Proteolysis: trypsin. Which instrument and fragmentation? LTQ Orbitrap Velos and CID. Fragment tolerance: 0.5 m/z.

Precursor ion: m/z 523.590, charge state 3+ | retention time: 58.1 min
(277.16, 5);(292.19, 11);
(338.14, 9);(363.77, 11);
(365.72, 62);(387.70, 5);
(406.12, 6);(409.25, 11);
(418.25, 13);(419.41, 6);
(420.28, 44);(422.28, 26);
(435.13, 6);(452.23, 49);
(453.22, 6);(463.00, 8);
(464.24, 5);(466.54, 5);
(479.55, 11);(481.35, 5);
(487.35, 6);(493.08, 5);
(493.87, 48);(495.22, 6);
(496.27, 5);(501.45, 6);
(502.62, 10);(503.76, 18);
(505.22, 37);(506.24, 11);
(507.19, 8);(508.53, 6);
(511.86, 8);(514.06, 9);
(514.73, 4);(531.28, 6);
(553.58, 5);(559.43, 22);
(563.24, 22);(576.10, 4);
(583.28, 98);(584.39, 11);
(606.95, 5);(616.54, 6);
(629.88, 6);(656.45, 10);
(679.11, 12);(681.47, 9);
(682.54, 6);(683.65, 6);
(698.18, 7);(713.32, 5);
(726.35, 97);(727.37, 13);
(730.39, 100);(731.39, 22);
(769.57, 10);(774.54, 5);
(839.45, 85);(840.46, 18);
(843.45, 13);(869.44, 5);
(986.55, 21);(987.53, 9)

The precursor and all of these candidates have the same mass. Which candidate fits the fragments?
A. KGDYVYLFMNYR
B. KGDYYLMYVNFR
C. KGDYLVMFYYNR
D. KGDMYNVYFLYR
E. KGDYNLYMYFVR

Answer: A (KGDYVYLFMNYR). b and y ions with a match: 21 for A, 3 for B, 6 for C, 5 for D and 7 for E.

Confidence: 0.99
Interpreted peaks: y4++ = 292.19 | y2 = 338.14 | b6++ = 363.77 | y5++ = 365.72 | b7++ = 420.28 | y6++ = 422.28 | y3 = 452.23 | y3 13C = 453.22 | b8++ = 493.87 | y7++ = 503.76 | b9++ = 559.43 | b5 = 563.24 | y4 = 583.28 | y4 13C = 584.39 | b10++ = 616.54 | y5-NH3 = 713.32 | b6 = 726.35 | b6 13C = 727.37 | y5 = 730.39 | y5 13C = 731.39 | b7 = 839.45 | b7 13C = 840.46 | y6 = 843.45 | b8 = 986.55 | b8 13C = 987.53